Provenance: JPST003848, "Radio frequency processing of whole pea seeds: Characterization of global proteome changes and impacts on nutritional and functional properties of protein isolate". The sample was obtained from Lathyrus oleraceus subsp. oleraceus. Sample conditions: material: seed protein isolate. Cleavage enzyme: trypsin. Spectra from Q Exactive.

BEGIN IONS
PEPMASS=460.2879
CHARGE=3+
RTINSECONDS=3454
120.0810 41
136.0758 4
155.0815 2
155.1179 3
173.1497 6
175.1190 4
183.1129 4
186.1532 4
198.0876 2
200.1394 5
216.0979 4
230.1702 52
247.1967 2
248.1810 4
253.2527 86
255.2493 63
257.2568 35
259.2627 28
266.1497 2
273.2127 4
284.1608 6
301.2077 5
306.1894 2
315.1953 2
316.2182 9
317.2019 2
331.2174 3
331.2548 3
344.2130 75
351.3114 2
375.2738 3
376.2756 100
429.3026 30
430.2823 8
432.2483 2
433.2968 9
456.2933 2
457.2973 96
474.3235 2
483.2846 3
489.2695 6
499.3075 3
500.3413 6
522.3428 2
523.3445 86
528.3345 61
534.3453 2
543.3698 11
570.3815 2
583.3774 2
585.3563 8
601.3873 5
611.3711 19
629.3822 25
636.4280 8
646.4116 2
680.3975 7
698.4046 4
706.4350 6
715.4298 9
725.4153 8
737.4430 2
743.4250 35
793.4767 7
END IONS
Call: (tmt)-NLATNLFK(tmt)
Match probability: 99%
Other candidates: none
Monoisotopic mass: 1377.8386 Da
Error: +2.4 ppm
Organism: Pisum sativum
Order not shown by the fragments: none
Fragment ions:
120.08  imm. F
198.09  TN-H2O internal
216.10  TN internal
230.17  tag ion
316.22  a1
344.21  b1
376.28  y1
429.30  a2
457.30  b2
500.34  a3
523.34  y2
528.33  b3
601.39  a4
611.37  b4-H2O
629.38  b4
636.43  y3
715.43  a5
725.42  b5-H2O
743.43  b5